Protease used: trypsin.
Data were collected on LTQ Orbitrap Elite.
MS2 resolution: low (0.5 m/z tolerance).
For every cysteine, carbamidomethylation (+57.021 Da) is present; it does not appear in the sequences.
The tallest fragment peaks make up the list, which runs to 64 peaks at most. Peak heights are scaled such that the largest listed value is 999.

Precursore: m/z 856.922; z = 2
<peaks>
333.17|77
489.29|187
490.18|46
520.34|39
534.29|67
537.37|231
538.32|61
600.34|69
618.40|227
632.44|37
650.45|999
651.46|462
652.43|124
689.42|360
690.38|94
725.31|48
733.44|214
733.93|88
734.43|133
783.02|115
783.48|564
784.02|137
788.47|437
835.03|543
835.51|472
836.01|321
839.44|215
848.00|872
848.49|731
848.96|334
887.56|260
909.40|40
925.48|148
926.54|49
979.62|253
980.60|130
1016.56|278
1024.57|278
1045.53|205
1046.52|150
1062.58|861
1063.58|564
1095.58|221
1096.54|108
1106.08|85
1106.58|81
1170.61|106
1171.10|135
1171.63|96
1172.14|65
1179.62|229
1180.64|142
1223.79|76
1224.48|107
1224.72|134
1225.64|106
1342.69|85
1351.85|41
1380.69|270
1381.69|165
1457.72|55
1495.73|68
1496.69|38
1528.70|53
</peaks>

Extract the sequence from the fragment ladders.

Converting the precursor at m/z 856.922 (2+) to neutral mass gives 1711.829 Da.

y series read C-terminus first; origin at water plus a proton (19.018):
y ion 333.17: +314.15 = a gap that may be K/Q + W (this step gives no order)
y ion 489.29: +156.12 = a gap that may be R, or G + V (this step gives no order)
y ion 618.40: +129.11 = E
y ion 689.42: +71.02 = A
y ion 788.47: +99.05 = V
y ion 887.56: +99.09 = V
y ion 1016.56: +129.00 = E
y ion 1179.62: +163.06 = Y
y ion 1342.69: +163.07 = Y
y ion 1457.72: +115.03 = D
y ion 1528.70: +70.98 = A
Subtracting the last y ion from MH+: 184.14 = a gap that may be A + L/I, or P + S (this step gives no order)

For the b series, read from the N-terminus and start from a proton (1.007):
b ion 534.29: +533.28 = a gap, left open
b ion 925.48: +391.19 = a gap, left open
b ion 1024.57: +99.09 = V
b ion 1095.58: +71.01 = A
b ion 1224.72: +129.14 = E
b ion 1380.69: +155.97 = a gap that may be R, or G + V (this step gives no order)
b ion 1495.73: +115.04 = D
Difference between MH+ less water and the last b ion: 199.10 = a gap that may be A + K/Q (this step gives no order)

Partial sequence: [184.14 Da]ADYYEVVAE[155.97 Da]D[199.10 Da].

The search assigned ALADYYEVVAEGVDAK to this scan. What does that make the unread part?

184.14 Da is AL, whose residues add up to 184.121.
155.97 Da is GV, whose residues add up to 156.090.
199.10 Da is AK, whose residues add up to 199.132.
Its calculated mass is 1711.830 Da, and the precursor gives 1711.829.

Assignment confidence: confident
Matched peaks:
333.17 → y3
489.29 → y5
618.40 → y6
689.42 → y7
788.47 → y8
887.56 → y9
1016.56 → y10
1179.62 → y11
1342.69 → y12
1457.72 → y13
1528.70 → y14
534.29 → b5
925.48 → b8
1024.57 → b9
1095.58 → b10
1224.72 → b11
1380.69 → b13
1495.73 → b14
600.34 → y6-H2O
848.00 → precursor-H2O++
490.18 → y5 13C
690.38 → y7 13C
926.54 → b8 13C
1096.54 → b10 13C
1180.64 → y11 13C
1225.64 → b11 13C
1381.69 → b13 13C
1496.69 → b14 13C